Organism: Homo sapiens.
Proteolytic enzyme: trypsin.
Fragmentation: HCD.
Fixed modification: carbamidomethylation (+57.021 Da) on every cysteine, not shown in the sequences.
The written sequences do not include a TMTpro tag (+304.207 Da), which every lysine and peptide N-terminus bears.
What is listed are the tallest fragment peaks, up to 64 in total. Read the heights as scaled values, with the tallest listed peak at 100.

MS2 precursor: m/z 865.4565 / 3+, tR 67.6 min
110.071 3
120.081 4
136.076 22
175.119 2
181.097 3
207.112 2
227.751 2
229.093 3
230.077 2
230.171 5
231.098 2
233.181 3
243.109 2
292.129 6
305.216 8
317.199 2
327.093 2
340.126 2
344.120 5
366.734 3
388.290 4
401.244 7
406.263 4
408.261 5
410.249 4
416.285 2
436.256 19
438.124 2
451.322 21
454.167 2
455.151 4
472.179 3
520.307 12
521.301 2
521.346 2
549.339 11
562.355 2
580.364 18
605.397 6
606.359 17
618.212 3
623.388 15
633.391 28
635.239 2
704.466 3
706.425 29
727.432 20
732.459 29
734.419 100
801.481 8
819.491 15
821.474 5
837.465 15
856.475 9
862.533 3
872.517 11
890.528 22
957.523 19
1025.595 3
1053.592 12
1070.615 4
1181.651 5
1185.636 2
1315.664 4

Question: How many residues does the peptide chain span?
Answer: A total of 17 residues.

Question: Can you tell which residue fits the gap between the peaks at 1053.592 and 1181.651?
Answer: The gap comes to 128.059. The residue that fits is glutamine (Q), residue mass 128.059.

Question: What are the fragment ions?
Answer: F immonium at 120.081, Y immonium at 136.076, int(NN) at 229.093, int(ND) at 230.077, int(TE) at 231.098, int(QN) at 243.109, int(YQ) at 292.129, cleaved tag at 305.216, int(NND) at 344.120, b1 at 406.263, y1 at 451.322, int(QNND) at 472.179, b2 at 520.307, y2-H2O at 562.355, y2 at 580.364, a3 at 605.397, b3 at 633.391, a4 at 704.466, y3 at 727.432, b4 at 732.459, b5-H2O at 801.481, b5 at 819.491, y4 at 856.475, a6 at 862.533, b6-H2O at 872.517, b6 at 890.528, y5 at 957.523, a7 at 1025.595, b7 at 1053.592, y6 at 1070.615, b8 at 1181.651, y7 at 1185.636

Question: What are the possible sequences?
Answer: TNLVSAYQNNDITEFEK 0.99

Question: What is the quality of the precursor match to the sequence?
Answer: Calculated m/z 865.4580 implies an error of -1.7 ppm.